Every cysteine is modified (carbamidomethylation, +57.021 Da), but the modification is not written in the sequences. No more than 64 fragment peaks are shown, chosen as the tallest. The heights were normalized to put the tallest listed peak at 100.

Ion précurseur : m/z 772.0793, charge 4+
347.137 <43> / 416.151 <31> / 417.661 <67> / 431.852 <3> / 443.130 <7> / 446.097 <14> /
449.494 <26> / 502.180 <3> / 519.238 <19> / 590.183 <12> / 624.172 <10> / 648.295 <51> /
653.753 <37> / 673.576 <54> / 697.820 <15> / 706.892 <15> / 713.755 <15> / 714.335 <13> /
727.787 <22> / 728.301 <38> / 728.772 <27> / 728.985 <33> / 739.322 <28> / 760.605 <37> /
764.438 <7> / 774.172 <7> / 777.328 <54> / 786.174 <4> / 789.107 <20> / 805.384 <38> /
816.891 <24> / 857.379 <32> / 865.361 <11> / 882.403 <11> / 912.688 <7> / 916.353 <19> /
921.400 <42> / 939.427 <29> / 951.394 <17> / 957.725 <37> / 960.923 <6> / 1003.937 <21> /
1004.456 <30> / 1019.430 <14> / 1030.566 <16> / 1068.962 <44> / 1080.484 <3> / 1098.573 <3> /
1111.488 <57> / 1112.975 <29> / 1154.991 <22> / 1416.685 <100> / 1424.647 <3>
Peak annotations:
1416.685  y_12
816.891  y_14++ +SE
1111.488  y_19++
1154.991  y_20++ +S
519.238  b_5
648.295  b_6 +E
777.328  b_7 +E
951.394  b_9 +SS
653.753  b_12-H2O++
Interpretation: KESSSEESSEEDESEEEEDEKPSKTPK
Estimated probability: 90%
Precursor error: -0.7 ppm
Precursor neutral mass: 3084.288 Da
Stretches of unproven order: K1-S5, E10-E13, S14-E15, E16-K27

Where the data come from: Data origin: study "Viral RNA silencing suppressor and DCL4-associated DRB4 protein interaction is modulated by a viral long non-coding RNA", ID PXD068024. Sample organism: Nicotiana benthamiana. Sample conditions: material: leaf; treatment: TurboID-EYFP-p14 (bait); extract: streptavidin enrichment of biotinylated proteins; dose: 200 µM biotin; time: 40 h post-infiltration plus 6 h biotin; method: timsTOF Pro 2, DDA. Enzyme used for proteolysis: trypsin.